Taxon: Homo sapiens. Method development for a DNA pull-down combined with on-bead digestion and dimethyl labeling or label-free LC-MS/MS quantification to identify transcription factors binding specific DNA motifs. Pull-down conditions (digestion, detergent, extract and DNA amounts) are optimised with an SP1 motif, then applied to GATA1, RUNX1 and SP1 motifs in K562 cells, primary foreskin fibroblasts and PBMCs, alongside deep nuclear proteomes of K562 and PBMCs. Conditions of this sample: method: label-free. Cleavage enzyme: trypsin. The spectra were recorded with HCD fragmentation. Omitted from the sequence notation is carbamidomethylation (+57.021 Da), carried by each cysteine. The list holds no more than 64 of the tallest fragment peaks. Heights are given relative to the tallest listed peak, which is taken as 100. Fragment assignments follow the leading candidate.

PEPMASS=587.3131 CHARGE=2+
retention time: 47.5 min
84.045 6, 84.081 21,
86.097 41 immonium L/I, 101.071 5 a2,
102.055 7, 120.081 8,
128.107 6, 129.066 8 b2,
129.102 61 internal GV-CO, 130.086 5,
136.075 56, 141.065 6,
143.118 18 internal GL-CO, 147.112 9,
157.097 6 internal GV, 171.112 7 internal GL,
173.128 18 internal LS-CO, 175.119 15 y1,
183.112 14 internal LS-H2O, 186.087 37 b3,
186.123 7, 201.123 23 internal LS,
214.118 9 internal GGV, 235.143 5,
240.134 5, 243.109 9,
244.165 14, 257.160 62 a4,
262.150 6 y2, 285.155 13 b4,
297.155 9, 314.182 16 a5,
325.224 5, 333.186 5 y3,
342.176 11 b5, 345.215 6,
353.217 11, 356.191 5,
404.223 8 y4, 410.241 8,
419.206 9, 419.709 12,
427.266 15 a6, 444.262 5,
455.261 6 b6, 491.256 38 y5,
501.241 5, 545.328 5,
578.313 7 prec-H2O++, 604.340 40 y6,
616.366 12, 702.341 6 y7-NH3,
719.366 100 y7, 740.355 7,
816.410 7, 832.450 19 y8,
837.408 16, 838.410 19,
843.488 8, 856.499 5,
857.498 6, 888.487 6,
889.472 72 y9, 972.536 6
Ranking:
#1 AGGVGLN(deam)LSAASR (high, 99%)
Theoretical neutral mass: 1172.6150 Da
Mass error: -2.8 ppm
Protein's organism: Homo sapiens
Measured neutral mass: 1172.612 Da
Order not fixed by the main ion series: A1-G2